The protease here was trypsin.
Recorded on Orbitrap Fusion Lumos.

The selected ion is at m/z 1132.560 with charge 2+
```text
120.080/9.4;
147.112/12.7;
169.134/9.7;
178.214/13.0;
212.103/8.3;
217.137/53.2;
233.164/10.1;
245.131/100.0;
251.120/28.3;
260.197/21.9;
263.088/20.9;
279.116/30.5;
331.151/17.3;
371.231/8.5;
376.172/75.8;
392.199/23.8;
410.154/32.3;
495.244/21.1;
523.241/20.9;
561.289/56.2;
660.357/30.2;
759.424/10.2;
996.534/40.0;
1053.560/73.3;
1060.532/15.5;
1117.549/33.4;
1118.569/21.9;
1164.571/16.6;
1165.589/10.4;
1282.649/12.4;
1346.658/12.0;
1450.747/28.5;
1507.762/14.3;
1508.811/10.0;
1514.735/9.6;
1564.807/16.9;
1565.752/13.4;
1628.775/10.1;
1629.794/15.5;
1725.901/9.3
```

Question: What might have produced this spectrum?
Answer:
#1 IMMFIGGPATQGPGM[Oxidation]VVGDELK	98%

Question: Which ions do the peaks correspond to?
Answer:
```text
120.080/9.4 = imm F;
147.112/12.7 = y1;
169.134/9.7 = ?;
178.214/13.0 = ?;
212.103/8.3 = int GGP;
217.137/53.2 = a2;
233.164/10.1 = ?;
245.131/100.0 = b2;
251.120/28.3 = int MF-CO;
260.197/21.9 = y2;
263.088/20.9 = int MM;
279.116/30.5 = int MF;
331.151/17.3 = ?;
371.231/8.5 = y3-H2O;
376.172/75.8 = b3;
392.199/23.8 = int MFI;
410.154/32.3 = int MMF;
495.244/21.1 = a4;
523.241/20.9 = b4;
561.289/56.2 = y5;
660.357/30.2 = y6;
759.424/10.2 = y7;
996.534/40.0 = y10-CH4SO;
1053.560/73.3 = y11-CH4SO;
1060.532/15.5 = y10;
1117.549/33.4 = y11;
1118.569/21.9 = ?;
1164.571/16.6 = ?;
1165.589/10.4 = ?;
1282.649/12.4 = ?;
1346.658/12.0 = y13;
1450.747/28.5 = y15-CH4SO;
1507.762/14.3 = ?;
1508.811/10.0 = ?;
1514.735/9.6 = y15;
1564.807/16.9 = ?;
1565.752/13.4 = ?;
1628.775/10.1 = y17;
1629.794/15.5 = ?;
1725.901/9.3 = ?
```

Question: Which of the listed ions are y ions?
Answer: y1, y2, y5, y6, y7, y10, y11, y13, y15 and y17.

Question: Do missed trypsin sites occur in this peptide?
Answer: No site was missed.

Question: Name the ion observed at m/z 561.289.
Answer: That peak, m/z 561.289, is y5: the last 5 residues (GDELK), charge 1+.